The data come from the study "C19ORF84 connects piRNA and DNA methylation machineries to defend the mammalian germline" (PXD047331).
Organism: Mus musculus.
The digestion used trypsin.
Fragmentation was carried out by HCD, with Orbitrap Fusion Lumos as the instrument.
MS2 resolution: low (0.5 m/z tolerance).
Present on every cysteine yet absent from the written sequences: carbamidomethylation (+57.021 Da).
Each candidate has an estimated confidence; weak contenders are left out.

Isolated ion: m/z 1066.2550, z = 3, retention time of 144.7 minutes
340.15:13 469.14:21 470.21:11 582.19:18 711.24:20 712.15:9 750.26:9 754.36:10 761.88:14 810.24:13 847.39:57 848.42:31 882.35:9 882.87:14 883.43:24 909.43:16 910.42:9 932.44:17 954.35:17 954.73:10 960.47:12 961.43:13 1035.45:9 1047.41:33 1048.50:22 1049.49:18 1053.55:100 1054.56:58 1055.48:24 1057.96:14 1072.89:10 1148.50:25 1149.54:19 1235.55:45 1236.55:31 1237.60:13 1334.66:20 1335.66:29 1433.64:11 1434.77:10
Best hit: KLAQEALEAVPQNEIEVVSTSLPELYVVK 0.90
Mods: none
Chemical formula: C144H238N34O47
Precursor mass error: +4.8 ppm
Matched intensity: 70%
Bonds covered: 13 of 28
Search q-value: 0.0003
Organism: Mus musculus
Precursor neutral mass: 3195.743 Da
Stretches of unproven order: K1-L7, P11-E14, I15-E16, E24-K29
Identified fragments:
* 1053.55 = b10
* 1054.56 = b10 iso1
* 847.39 = y7
* 1235.55 = y11
* 1047.41 = y9
* 1236.55 = y11 iso1
* 848.42 = y7 iso1
* 1148.50 = y10
* 883.43 = b8
* 1048.50 = y9 iso1
* 1334.66 = y12
* 1149.54 = y10 iso1
* 932.44 = b17²⁺
* 954.35 = b9
* 882.87 = b16²⁺
* 761.88 = b14²⁺
* 960.47 = y8
* 1433.64 = y13
* 754.36 = b7
* 1434.77 = y13 iso1
* 1072.89 = y19²⁺
* 1035.45 = b10-H2O
* 750.26 = y6